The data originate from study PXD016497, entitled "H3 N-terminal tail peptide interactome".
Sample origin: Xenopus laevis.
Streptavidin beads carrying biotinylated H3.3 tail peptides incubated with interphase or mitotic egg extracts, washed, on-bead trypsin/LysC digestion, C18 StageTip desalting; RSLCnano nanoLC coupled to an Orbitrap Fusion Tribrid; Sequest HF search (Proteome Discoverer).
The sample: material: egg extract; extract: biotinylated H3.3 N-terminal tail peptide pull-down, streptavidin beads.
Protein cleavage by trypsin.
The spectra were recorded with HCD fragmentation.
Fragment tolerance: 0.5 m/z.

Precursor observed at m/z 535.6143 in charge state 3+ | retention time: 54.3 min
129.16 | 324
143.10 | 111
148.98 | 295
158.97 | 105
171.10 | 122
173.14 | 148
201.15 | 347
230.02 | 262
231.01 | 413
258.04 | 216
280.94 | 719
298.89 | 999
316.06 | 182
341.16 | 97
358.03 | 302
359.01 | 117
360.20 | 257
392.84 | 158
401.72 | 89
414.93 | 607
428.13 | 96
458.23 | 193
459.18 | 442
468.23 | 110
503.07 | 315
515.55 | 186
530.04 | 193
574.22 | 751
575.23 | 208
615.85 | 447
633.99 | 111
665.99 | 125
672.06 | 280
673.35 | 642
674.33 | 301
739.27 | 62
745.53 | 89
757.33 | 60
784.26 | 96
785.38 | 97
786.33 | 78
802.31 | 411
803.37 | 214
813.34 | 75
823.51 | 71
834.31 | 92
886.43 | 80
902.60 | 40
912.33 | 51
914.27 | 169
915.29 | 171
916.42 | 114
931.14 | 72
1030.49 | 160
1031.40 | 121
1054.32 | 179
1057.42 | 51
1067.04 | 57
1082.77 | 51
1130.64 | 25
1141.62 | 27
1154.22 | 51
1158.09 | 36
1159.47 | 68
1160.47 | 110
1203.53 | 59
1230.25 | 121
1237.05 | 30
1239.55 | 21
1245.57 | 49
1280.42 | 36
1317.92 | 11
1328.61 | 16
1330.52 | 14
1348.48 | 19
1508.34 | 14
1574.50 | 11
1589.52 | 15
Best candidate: QFVAEDLEVDVKGR
Reliability: 0.99
Runners-up: none close
Mods: none | Formula: C70H113N19O24 | Theoretical neutral mass: 1603.8206 Da | Precursor mass error: +0.3 ppm | Intensity explained: 35% | Stretches of unproven order: F2-V3, K12-R14
Assignments: y5 (574.22), y6 (673.35), y11²⁺ (615.85), y4 (459.18), y7 (802.31), y6 13C (674.33), y4²⁺ (230.02), y3 (360.20), b2-H2O (258.04), y8²⁺ (458.23), y9 (1030.49), y7-H2O²⁺ (392.84), b7-H2O or y7-NH3 (785.38), b4-H2O (428.13), y7²⁺ (401.72), y10 (1159.47), y13²⁺ (739.27), b11 (1245.57), y10-H2O (1141.62)